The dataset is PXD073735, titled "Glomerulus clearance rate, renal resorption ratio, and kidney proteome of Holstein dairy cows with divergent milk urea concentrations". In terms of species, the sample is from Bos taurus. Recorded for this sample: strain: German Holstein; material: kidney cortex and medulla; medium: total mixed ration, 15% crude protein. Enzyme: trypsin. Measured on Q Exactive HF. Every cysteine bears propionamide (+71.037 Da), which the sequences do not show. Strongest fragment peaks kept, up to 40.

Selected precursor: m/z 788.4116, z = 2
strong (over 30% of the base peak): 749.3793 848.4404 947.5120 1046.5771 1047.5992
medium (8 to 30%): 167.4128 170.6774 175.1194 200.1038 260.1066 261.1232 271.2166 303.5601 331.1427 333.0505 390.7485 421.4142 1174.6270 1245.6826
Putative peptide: AMGAAQVVVTDLSASR - very strong, 99%
PTMs: none
Elemental formula: C65H114N20O23S
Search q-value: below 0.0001
Source protein: Sorbitol dehydrogenase (SORD, Q58D31)
Precursor neutral mass: 1574.809 Da
Order not fixed by the main ion series: A1-G3, T10-S15
Ion assignments:
947.5120: y9+
848.4404: y8+
1046.5771: y10+
749.3793: y7+
1174.6270: y11+
260.1066: b3+
175.1194: y1+
200.1038: int AQ
1245.6826: y12+
331.1427: b4+